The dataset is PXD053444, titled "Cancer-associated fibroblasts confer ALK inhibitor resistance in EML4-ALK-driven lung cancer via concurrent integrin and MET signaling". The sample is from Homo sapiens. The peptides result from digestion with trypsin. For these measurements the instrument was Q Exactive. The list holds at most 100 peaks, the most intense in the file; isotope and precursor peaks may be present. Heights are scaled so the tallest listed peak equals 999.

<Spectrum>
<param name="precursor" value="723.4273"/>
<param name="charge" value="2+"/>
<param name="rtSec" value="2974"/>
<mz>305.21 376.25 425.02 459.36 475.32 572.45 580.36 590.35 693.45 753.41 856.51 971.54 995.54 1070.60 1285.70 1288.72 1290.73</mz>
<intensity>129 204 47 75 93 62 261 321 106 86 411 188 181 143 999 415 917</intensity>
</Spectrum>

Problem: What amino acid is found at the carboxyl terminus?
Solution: Lysine (K)

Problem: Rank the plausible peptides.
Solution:
#1 [+304.2071]-AVDYIEK[+304.2071] - 99%

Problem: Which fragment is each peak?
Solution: 580.36 [y2 +EK[+304.2071]], 693.45 [y3 +I], 856.51 [y4 +Y], 971.54 [y5 +D], 1070.60 [y6 +V], 376.25 [b1 +[+304.2071]-A], 475.32 [b2 +V], 590.35 [b3 +D], 753.41 [b4 +Y], 995.54 [b6 +IE], 305.21 [whole tag]